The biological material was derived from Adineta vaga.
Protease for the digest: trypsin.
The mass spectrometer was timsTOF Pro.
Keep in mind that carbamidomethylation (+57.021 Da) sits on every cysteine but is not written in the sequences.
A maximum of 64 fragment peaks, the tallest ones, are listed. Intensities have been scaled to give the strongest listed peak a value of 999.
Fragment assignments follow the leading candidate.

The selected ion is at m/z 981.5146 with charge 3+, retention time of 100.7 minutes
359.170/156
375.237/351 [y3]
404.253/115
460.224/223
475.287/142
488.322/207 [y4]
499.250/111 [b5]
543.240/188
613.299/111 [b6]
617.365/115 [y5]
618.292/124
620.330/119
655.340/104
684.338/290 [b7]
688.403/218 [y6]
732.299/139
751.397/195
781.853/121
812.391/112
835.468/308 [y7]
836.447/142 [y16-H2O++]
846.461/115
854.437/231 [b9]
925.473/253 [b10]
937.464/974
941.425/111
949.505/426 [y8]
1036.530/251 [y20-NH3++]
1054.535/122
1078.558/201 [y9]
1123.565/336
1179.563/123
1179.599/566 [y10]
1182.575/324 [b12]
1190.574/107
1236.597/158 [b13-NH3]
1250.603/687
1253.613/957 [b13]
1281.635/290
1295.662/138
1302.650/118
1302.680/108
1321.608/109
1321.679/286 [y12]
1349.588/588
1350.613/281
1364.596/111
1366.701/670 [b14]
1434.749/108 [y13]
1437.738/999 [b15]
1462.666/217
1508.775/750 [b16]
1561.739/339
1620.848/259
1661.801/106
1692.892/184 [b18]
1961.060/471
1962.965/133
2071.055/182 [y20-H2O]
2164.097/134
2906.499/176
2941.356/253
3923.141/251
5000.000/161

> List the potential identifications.
* AQIGENAGLAQEALAALAATENFAEISLR, probability 99%

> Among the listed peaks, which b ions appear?
b5, b6, b7, b9, b10, b12, b13, b14, b15, b16 and b18.

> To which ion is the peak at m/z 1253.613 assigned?
Peak m/z 1253.613 -> b13: the first 13 residues (AQIGENAGLAQEA), charge 1+.

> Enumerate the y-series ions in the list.
y3, y4, y5, y6, y7, y8, y9, y10, y12 and y13.

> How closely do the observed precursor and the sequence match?
Calc. m/z 981.5121, error +2.5 ppm.